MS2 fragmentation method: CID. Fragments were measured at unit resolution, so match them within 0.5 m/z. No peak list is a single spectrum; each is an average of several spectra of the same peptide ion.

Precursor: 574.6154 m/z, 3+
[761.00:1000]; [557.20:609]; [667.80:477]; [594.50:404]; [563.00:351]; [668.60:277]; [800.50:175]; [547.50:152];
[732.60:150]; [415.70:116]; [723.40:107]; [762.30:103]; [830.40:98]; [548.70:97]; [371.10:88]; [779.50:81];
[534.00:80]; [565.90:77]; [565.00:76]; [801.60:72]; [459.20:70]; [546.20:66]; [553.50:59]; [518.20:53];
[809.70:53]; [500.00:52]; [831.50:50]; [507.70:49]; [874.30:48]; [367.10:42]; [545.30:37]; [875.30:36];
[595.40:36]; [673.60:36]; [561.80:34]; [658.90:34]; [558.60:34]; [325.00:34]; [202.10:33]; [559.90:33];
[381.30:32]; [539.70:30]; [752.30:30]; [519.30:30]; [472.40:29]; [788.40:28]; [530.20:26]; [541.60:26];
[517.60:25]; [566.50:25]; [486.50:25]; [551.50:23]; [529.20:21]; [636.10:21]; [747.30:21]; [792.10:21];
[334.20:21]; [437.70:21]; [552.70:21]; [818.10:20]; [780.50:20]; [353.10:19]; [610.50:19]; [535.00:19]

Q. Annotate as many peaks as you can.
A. 610.50 y5 | 830.40 y7 +YG | 415.70 y7^2+ | 472.40 y8^2+ +L | 594.50 y10^2+ +PF | 761.00 y13^2+ +GEM(+15.99) | 202.10 b2 +SN | 779.50 b7 | 557.20 b10^2+ +LYG | 667.80 y11^2+ or y6 | 780.50 b7 iso1 | 831.50 y7 iso1

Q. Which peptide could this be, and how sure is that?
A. SNGEM(+15.99)PFLYGNHVLK
P(correct): 99%